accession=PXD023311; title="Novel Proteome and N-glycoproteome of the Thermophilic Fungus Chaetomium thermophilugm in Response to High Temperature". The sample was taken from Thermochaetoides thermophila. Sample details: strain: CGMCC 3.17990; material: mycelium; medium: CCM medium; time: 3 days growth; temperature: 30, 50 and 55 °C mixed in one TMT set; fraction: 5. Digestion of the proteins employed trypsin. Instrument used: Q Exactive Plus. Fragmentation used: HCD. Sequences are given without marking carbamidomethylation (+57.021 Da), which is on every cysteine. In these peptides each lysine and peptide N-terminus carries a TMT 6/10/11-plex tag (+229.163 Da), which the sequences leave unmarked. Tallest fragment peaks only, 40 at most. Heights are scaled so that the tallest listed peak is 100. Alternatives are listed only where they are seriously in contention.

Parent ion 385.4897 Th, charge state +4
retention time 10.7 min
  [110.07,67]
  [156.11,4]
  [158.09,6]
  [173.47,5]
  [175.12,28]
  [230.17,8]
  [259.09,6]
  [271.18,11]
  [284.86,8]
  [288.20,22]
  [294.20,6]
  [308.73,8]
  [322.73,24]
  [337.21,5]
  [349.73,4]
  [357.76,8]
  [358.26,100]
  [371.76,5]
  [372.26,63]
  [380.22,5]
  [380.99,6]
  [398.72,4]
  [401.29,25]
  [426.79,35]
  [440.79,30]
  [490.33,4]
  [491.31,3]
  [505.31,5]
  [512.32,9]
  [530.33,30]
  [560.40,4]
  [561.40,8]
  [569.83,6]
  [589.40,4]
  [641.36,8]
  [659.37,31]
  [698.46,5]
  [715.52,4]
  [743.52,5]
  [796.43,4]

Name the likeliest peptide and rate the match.
KGVHEEILR - secure, 99%

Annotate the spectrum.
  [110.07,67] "Imm-H"
  [156.11,4] "?"
  [158.09,6] "y1-NH3"
  [173.47,5] "?"
  [175.12,28] "y1"
  [230.17,8] "whole tag"
  [259.09,6] "internal EE"
  [271.18,11] "y2-NH3"
  [284.86,8] "?"
  [288.20,22] "y2"
  [294.20,6] "b4 3+"
  [308.73,8] "?"
  [322.73,24] "b2 2+"
  [337.21,5] "b5 3+"
  [349.73,4] "?"
  [357.76,8] "?"
  [358.26,100] "?"
  [371.76,5] "?"
  [372.26,63] "b3 2+"
  [380.22,5] "b6 3+"
  [380.99,6] "prec-H2O 4+"
  [398.72,4] "y6 2+"
  [401.29,25] "y3"
  [426.79,35] "?"
  [440.79,30] "b4 2+"
  [490.33,4] "?"
  [491.31,3] "?"
  [505.31,5] "b5 2+"
  [512.32,9] "y4-H2O"
  [530.33,30] "y4"
  [560.40,4] "?"
  [561.40,8] "?"
  [569.83,6] "b6 2+"
  [589.40,4] "?"
  [641.36,8] "y5-H2O"
  [659.37,31] "y5"
  [698.46,5] "?"
  [715.52,4] "a3"
  [743.52,5] "b3"
  [796.43,4] "y6"

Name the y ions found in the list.
y1, y2, y3, y4, y5 and y6.

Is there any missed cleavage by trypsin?
1 skipped, after K1.

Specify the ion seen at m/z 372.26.
The peak at m/z 372.26 comes from b3 2+, that is, the first 3 residues (KGV), charge 2+.